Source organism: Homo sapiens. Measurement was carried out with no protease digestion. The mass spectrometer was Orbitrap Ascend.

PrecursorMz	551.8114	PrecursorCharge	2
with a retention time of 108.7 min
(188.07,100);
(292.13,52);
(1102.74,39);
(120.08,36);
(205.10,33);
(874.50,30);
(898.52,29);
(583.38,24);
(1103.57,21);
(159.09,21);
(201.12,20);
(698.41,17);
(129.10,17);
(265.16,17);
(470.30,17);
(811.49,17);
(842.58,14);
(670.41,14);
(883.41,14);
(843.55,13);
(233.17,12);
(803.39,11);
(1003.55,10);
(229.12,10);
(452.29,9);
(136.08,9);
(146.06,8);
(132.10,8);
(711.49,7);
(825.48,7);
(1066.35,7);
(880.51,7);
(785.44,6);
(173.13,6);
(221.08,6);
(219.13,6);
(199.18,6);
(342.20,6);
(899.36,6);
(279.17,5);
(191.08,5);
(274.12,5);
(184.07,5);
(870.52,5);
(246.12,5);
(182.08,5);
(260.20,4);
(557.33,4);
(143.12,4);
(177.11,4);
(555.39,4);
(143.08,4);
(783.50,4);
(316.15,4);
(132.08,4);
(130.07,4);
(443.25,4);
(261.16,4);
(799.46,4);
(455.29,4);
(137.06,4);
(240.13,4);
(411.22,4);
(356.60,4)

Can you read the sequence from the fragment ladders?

The neutral mass of the precursor (m/z 551.8114, 2+) is 1101.608 Da.

Stepping through the y ions from the C-terminus, beginning from water plus a proton (19.018):
y1 205.10: +186.08 = W
y2 292.13: +87.03 = S
y? 874.50: +582.37 = a gap of unknown composition
y? 1003.55: +129.05 = E
From the last y ion to the intact peptide (MH+): 99.07 = V

The b-ion series, read from the N-terminus, with a start of 1.007 (one proton):
b2 229.12: +228.11 = a gap that could be D + L/I, or E + V, or M + P
b4 470.30: +241.18 = a gap that could be K + L/I
b5 583.38: +113.08 = L/I
b6 698.41: +115.03 = D
b7 811.49: +113.08 = L/I
b8 898.52: +87.03 = S
MH+ - H2O - last b ion: 186.08 = W

Combined: VE<gap 241.18>LDLSW. These steps give only the mass of each gap. Each L may be isoleucine.

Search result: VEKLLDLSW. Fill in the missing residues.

KL accounts for the 241.18 gap (calc. 241.179).
Its calculated mass is 1101.607 Da, and the precursor gives 1101.608.

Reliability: secure, 99%
Explained peaks:
205.10  y1
292.13  y2
874.50  y7
1003.55  y8
229.12  b2
470.30  b4
583.38  b5
698.41  b6
811.49  b7
898.52  b8
274.12  y2-18
452.29  b4-18
880.51  b8-18
201.12  a2
555.39  a5
670.41  a6
783.50  a7
316.15  int DLS
342.20  int LLD
455.29  int LLDL
159.09  W immonium